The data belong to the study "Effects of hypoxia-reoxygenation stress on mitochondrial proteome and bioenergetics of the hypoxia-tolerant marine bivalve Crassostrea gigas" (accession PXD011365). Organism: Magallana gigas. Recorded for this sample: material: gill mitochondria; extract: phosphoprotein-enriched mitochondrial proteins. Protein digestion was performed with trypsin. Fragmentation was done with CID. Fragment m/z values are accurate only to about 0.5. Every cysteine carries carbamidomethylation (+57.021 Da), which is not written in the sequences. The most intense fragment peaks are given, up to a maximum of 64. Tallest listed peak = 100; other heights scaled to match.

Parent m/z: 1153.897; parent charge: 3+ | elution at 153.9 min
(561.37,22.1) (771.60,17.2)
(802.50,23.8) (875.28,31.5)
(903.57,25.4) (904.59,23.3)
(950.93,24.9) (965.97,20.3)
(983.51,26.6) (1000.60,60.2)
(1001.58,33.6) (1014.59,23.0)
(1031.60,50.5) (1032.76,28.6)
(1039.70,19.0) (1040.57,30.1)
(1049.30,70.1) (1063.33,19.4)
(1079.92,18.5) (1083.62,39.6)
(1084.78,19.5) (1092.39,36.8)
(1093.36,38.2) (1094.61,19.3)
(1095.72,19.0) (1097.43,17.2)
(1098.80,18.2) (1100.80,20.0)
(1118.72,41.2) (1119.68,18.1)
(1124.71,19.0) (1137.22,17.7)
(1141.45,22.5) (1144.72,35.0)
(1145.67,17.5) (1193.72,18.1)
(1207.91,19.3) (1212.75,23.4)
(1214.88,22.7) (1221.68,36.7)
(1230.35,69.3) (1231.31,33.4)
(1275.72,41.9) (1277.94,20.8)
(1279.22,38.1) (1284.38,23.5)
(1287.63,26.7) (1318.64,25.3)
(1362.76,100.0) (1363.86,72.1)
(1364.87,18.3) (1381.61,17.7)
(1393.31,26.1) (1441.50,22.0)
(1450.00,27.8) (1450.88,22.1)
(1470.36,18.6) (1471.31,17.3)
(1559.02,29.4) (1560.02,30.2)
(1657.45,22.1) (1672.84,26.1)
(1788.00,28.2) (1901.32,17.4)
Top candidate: QTRPTITSDPDAMEQDGGPVSMLQTQISDIVK isolated at M+1
Match confidence: 0.85
PTMs: none | Cleavages seen: 15 of 31 | Measured neutral mass: 3458.669 Da (M+1 peak) | Residues the ladder does not order: Q1-I6, T7-S8, P10-D11, A12-Q15, P19-V20, S28-K32
Labelled peaks: 561.37 [y5] | 802.50 [y7] | 903.57 [y8] | 1031.60 [y9] | 1144.72 [y10] | 1275.72 [y11] | 1362.76 [y12] | 1559.02 [y14] | 1672.84 [y16] | 1788.00 [y17] | 1230.35 [y23^2+] | 1287.63 [y24^2+] | 1381.61 [y26^2+] | 1000.60 [b9] | 1212.75 [b11] | 950.93 [b18^2+] | 1049.30 [b20^2+] | 1092.39 [b21^2+] | 1214.88 [b23^2+] | 1393.31 [b26^2+] | 1450.00 [b27^2+] | 983.51 [b9-NH3] | 1083.62 [b21-H2O^2+] | 1001.58 [b9 iso1] | 1032.76 [y9 iso1] | 1145.67 [y10 iso1] | 1363.86 [y12 iso1] | 1560.02 [y14 iso1]